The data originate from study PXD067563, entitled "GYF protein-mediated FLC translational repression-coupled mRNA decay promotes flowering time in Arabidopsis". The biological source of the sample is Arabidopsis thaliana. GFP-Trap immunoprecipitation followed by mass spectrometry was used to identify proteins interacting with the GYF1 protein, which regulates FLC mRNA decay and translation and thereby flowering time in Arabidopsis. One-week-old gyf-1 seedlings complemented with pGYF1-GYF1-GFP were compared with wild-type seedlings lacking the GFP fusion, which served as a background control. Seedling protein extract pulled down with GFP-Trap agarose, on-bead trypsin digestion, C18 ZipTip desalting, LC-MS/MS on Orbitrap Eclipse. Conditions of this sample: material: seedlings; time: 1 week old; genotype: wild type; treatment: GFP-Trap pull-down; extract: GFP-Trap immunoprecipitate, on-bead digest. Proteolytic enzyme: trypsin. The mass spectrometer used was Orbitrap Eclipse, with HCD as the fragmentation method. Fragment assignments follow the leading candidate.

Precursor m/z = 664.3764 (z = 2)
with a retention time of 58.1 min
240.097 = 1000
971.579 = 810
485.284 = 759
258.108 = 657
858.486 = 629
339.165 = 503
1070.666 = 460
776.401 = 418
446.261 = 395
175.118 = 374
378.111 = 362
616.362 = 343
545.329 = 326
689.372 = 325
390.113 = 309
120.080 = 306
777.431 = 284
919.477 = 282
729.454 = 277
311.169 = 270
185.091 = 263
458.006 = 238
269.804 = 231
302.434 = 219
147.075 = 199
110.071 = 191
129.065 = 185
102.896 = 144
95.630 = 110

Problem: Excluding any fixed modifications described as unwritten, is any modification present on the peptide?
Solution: No, none to report.

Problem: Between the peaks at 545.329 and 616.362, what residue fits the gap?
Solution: The residue matching the gap of 71.033 is alanine (A), residue mass 71.037.

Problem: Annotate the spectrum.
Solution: y4 446.26, y5 545.33, y6 616.36, y7 729.45, y8 858.49, y9 971.58, y10 1070.67, b2 258.11, b2-H2O 240.10, b3-H2O 339.17

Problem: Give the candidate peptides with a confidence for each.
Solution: EQVIEIAVGLEK
Estimated confidence: 99%
Runners-up: none found

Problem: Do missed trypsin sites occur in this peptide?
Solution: None.

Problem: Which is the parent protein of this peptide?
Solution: UDP-glycosyltransferase 88A1 (UGT88A1, Q9LK73), residues 286 to 297; number of other genes with the same peptide: 1.